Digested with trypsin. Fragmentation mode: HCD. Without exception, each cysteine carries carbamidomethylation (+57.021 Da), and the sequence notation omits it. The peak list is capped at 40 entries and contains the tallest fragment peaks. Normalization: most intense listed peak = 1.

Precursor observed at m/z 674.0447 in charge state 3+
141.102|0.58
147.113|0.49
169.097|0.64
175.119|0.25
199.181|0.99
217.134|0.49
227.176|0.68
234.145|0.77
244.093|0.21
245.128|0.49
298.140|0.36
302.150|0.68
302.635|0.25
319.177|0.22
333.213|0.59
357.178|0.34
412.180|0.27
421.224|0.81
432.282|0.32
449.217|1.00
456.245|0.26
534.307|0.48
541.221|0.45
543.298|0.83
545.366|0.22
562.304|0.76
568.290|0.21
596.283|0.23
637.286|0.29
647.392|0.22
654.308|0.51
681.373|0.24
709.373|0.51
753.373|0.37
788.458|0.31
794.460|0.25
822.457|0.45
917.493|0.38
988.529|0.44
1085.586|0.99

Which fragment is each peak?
{"y1 +K": 147.113, "y2 +S": 234.145, "y3 +V": 333.213, "y4 +V": 432.282, "y5 +L": 545.366, "y7 +NE": 788.458, "y8 +E": 917.493, "y9 +A": 988.529, "y10 +P": 1085.586, "y10(2+)": 543.298, "b2 +LI": 227.176, "b7": 822.457, "a2": 199.181, "a7": 794.460, "int. PAE": 298.140, "int. PFG": 302.150, "int. NEL": 357.178, "int. PAEN": 412.180, "int. FPFG": 449.217, "int. NELV": 456.245, "int. PFGFI": 562.304, "int. PAENEL": 654.308}

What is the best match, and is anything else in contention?
#1 LIFPFGFIPAENELVVSK (near certain, 99%)

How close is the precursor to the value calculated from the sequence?
Since the calculated m/z is 674.0433, the error works out to +2.1 ppm.

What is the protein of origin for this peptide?
Myoferlin (EmuJ_000825200, A0A068YBK7), residues 1831 to 1848.

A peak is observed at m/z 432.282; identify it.
The annotation at m/z 432.282 is y4, which stands for the last 4 residues (VVSK), charge 1+.

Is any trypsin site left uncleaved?
Zero.